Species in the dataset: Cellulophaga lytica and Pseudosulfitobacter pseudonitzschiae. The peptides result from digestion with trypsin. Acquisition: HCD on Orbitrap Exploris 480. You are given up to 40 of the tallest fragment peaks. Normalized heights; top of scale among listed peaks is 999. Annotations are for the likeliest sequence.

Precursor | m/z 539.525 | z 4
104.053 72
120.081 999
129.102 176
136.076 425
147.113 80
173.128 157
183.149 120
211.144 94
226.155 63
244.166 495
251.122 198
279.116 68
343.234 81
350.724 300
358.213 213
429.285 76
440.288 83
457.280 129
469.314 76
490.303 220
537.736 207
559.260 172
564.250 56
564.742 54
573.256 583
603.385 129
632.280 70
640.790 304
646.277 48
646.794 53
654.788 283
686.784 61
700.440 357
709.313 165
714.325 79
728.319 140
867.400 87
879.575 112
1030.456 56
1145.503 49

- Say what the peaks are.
  147.113 = y1 +K, 244.166 = y2 +P, 343.234 = y3 +V, 490.303 = y4 +F, 603.385 = y5 +L, 700.440 = y6 +P, 350.724 = y6²⁺, 279.116 = b2 +MF, 537.736 = b9²⁺, 1145.503 = b10 +A, 573.256 = b10²⁺, 654.788 = b11²⁺ +Y, 728.319 = b12²⁺ +F, 129.102 = y1-H2O, 226.155 = y2-H2O, 564.250 = b10-H2O²⁺, 564.742 = b10-NH3²⁺, 646.277 = b11-NH3²⁺, 251.122 = a2, 183.149 = int PL-CO, 211.144 = int PL, 358.213 = int FPL, 457.280 = int PLFV, 104.053 = immonium M, 120.081 = immonium F, 136.076 = immonium Y

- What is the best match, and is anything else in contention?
  #1 MFKETGHENAYFPLFVPK (99%)

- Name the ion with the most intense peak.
  m/z 120.081 is identified as immonium F, representing the immonium ion of phenylalanine.

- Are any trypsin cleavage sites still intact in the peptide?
  1, C-terminal to K3.

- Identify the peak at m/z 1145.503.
  The peak at m/z 1145.503 belongs to b10, i.e. the first 10 residues (MFKETGHENA), charge 1+.